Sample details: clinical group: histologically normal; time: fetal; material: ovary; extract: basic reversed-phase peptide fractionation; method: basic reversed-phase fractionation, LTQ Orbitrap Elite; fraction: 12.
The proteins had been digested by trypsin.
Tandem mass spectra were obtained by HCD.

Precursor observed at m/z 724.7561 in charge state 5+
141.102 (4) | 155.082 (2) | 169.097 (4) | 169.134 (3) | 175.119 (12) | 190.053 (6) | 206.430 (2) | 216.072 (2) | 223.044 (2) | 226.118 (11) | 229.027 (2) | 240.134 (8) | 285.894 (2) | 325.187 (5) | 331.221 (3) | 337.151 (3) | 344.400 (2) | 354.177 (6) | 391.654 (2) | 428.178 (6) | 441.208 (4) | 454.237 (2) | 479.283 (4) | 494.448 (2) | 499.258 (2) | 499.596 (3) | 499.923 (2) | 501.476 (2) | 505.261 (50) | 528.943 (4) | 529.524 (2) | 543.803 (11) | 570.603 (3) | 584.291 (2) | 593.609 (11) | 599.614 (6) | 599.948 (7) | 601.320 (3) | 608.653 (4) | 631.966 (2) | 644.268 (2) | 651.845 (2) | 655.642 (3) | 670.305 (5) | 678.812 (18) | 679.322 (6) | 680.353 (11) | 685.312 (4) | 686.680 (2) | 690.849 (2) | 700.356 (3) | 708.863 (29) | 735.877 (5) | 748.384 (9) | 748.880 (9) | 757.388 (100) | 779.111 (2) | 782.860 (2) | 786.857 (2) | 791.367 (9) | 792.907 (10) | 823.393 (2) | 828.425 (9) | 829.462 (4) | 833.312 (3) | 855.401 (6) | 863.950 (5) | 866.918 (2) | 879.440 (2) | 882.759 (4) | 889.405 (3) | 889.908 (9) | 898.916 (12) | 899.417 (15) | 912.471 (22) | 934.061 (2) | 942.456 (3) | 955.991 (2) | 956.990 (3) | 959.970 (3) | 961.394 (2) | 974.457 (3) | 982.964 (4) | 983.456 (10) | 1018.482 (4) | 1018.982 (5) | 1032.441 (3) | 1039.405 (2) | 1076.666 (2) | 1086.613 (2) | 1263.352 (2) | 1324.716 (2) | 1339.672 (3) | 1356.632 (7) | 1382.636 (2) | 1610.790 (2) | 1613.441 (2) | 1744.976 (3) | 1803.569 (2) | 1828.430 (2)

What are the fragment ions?
* 175.119 = y(1) +R
* 331.221 = y(2) +R
* 829.462 = y(7)
* 479.283 = y(8)²⁺ +K
* 1086.613 = y(9) +E
* 543.803 = y(9)²⁺
* 601.320 = y(10)²⁺ +D
* 651.845 = y(11)²⁺ +T
* 680.353 = y(12)²⁺ +G
* 708.863 = y(13)²⁺ +G
* 757.388 = y(14)²⁺ +P
* 505.261 = y(14)³⁺
* 792.907 = y(15)²⁺ +A
* 528.943 = y(15)³⁺
* 828.425 = y(16)²⁺ +A
* 863.950 = y(17)²⁺ +A
* 912.471 = y(18)²⁺ +P
* 608.653 = y(18)³⁺
* 955.991 = y(19)²⁺ +S
* 190.053 = b(1) +[Acetyl]-M[Oxidation]
* 833.312 = b(7)
* 961.394 = b(8) +K
* 1032.441 = b(9) +A
* 1356.632 = b(12) +PVQ
* 678.812 = b(12)²⁺
* 791.367 = b(14)²⁺ +PQ
* 855.401 = b(15)²⁺ +Q
* 570.603 = b(15)³⁺
* 898.916 = b(16)²⁺ +S
* 599.614 = b(16)³⁺
* 631.966 = b(17)³⁺ +P
* 982.964 = b(18)²⁺ +A
* 655.642 = b(18)³⁺
* 1018.482 = b(19)²⁺ +A
* 679.322 = b(19)³⁺
* 700.356 = y(13)-NH3²⁺
* 748.384 = y(14)-H2O²⁺
* 748.880 = y(14)-NH3²⁺
* 670.305 = b(12)-NH3²⁺
* 782.860 = b(14)-NH3²⁺
* 889.908 = b(16)-H2O²⁺
* 974.457 = b(18)-NH3²⁺
* 141.102 = int AP-CO
* 155.082 = int PG
* 169.097 = int AP
* 226.118 = int QP
* 240.134 = int PAA
* 325.187 = int PVQ
* 354.177 = int QPQ
* 428.178 = int PGGTD
* 441.208 = int PQQS
* 599.948 = b(16)³⁺ isotope
* 899.417 = b(16)²⁺ isotope
* 1018.982 = b(19)²⁺ isotope

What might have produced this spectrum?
{"[Acetyl]-M[Oxidation]EEGGRDKAPVQPQQSPAAAPGGTDEKPSGKERR": "confident, 99%"}

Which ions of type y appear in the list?
y1, y2, y7, y8, y9, y10, y11, y12, y13, y14, y15, y16, y17, y18 and y19.

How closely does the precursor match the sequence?
Theoretical m/z 724.7562; mass error -0.1 ppm.

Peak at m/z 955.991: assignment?
The identity of the m/z 955.991 peak is y(19)²⁺: the last 19 residues (SPAAAPGGTDEKPSGKERR), charge 2+.

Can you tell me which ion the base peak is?
mz=757.388; ion=y(14)²⁺; description=the last 14 residues (PGGTDEKPSGKERR), charge 2+